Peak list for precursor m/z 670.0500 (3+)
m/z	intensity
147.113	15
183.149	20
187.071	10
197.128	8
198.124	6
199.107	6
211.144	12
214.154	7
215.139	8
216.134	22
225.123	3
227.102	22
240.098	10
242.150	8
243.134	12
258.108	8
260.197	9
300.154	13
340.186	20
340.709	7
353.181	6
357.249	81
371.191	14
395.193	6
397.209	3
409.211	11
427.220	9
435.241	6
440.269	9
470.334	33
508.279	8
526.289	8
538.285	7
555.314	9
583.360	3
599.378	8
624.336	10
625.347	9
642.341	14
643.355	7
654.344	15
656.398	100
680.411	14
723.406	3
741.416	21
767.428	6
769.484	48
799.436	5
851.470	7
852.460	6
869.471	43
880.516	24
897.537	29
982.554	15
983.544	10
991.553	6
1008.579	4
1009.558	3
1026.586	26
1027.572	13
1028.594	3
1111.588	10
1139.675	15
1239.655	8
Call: SKPELSVQLEQLGELPIK [99%]
PTMs: none
Elemental formula: C90H154N22O29
Theoretical neutral mass: 2007.1252 Da
Share of listed intensity explained: 87%
Bond coverage: 14 of 17
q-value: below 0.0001
Organism: Bdellovibrio bacteriovorus
Order not shown by the fragments: S1-K2, P3-L5
Labelled peaks: 147.113 y1; 260.197 y2; 357.249 y3; 470.334 y4; 599.378 y5; 656.398 y6; 769.484 y7; 897.537 y8; 1026.586 y9; 1139.675 y10; 216.134 b2; 555.314 b5; 642.341 b6; 741.416 b7; 869.471 b8; 435.241 b8(2+); 982.554 b9; 1111.588 b10; 1239.655 b11; 880.516 y8-NH3; 440.269 y8-H2O(2+); 1008.579 y9-H2O; 1009.558 y9-NH3; 198.124 b2-H2O; 199.107 b2-NH3; 538.285 b5-NH3; 624.336 b6-H2O; 723.406 b7-H2O; 851.470 b8-H2O; 183.149 internal LP-CO; 187.071 internal GE; 211.144 internal LP; 214.154 internal QL-CO; 215.139 internal EL-CO; 225.123 internal EL-H2O; 227.102 internal PE; 240.098 internal EQ-H2O; 242.150 internal QL; 243.134 internal EL; 258.108 internal EQ; 300.154 internal LGE; 340.186 internal PEL; 353.181 internal QLE-H2O; 371.191 internal QLE; 397.209 internal GELP; 427.220 internal PELS; 526.289 internal PELSV; 654.344 internal PELSVQ

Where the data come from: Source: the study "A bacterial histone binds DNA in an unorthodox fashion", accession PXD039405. Sample conditions: organism: Bdellovibrio bacteriovorus; material: cells; extract: whole cell extract; method: Q Exactive, HCD, 120 min gradient. The digestion used trypsin. MS2 fragmentation method: HCD.